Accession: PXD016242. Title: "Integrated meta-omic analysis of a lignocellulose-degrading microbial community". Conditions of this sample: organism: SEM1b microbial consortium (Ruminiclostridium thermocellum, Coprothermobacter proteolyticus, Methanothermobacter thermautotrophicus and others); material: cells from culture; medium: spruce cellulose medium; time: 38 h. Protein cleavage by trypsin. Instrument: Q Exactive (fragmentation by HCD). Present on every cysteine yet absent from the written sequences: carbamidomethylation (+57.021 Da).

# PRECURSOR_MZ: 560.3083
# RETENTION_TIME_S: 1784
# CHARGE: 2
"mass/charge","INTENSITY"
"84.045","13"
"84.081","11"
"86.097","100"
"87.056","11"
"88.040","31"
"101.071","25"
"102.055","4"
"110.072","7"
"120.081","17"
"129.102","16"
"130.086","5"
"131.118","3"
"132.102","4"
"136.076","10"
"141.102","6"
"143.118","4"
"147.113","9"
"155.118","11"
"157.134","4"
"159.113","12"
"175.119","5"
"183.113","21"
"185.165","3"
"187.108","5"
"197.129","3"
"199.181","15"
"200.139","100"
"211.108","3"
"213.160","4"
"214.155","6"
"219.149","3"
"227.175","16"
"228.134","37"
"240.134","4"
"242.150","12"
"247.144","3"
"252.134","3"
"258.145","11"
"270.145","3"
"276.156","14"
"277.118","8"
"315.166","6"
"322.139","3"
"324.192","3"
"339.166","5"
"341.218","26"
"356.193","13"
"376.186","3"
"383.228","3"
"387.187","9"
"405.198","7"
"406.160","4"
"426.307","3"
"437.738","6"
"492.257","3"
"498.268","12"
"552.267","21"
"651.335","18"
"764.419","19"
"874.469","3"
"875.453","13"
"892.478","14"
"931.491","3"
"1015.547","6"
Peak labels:
| m/z | ion |
|---|---|
| 84.045 | immonium E-H2O |
| 84.081 | immonium K-NH3 |
| 86.097 | immonium L/I |
| 87.056 | a1 |
| 101.071 | immonium Q |
| 102.055 | immonium E |
| 120.081 | immonium F |
| 129.102 | y1-H2O |
| 130.086 | y1-NH3 |
| 147.113 | y1 |
| 185.165 | int IV-CO |
| 200.139 | a2 |
| 211.108 | b2-NH3 |
| 213.160 | int IV |
| 214.155 | int LQ-CO |
| 219.149 | int VF-CO |
| 228.134 | b2 |
| 242.150 | int LQ |
| 247.144 | int VF |
| 258.145 | y2-H2O |
| 276.156 | y2 |
| 277.118 | int FE |
| 339.166 | b3-NH3 |
| 341.218 | int QIV |
| 356.193 | b3 |
| 376.186 | int VFE |
| 387.187 | y3-H2O |
| 405.198 | y3 |
| 406.160 | int FEE |
| 437.738 | y7-H2O++ |
| 552.267 | y4 |
| 651.335 | y5 |
| 764.419 | y6 |
| 874.469 | y7-H2O |
| 875.453 | y7-NH3 |
| 892.478 | y7 |
Putative peptide: NLQIVFEEK (prob. 99%)
Formula: C51H82N12O16; Calculated monoisotopic mass: 1118.5972 Da; Precursor mass error: +4.3 ppm; Protein match: Asparagine--tRNA ligase (asnS, A3DBI2); Organism: Acetivibrio thermocellus